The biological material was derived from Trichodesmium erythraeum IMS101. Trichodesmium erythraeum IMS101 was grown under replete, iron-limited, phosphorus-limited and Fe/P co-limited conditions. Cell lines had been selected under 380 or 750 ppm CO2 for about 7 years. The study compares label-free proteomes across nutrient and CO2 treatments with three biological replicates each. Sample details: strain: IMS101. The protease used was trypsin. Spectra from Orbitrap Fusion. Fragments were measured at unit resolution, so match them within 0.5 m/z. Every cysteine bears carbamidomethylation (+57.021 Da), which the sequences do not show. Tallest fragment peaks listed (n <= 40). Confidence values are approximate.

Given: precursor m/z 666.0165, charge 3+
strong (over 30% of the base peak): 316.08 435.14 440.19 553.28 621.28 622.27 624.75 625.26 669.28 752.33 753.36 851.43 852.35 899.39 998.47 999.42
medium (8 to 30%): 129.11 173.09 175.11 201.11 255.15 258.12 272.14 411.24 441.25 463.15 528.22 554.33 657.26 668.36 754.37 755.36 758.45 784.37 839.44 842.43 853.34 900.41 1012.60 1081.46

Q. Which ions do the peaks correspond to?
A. 175.11: y1; 272.14: y2; 440.19: y4; 553.28: y5; 668.36: y6; 755.36: y7; 842.43: y8; 899.39: y9; 1012.60: y10; 669.28: b7; 784.37: b8; 621.28: b13 2+; 255.15: y2-NH3; 528.22: a6; 441.25: y4 13C; 554.33: y5 13C; 900.41: y9 13C

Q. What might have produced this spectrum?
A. AAGQDLIDLSLGSSDLPAPR
Posterior probability: 99%

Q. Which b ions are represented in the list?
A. b7, b8 and b13.

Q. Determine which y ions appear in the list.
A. y1, y2, y4, y5, y6, y7, y8, y9 and y10.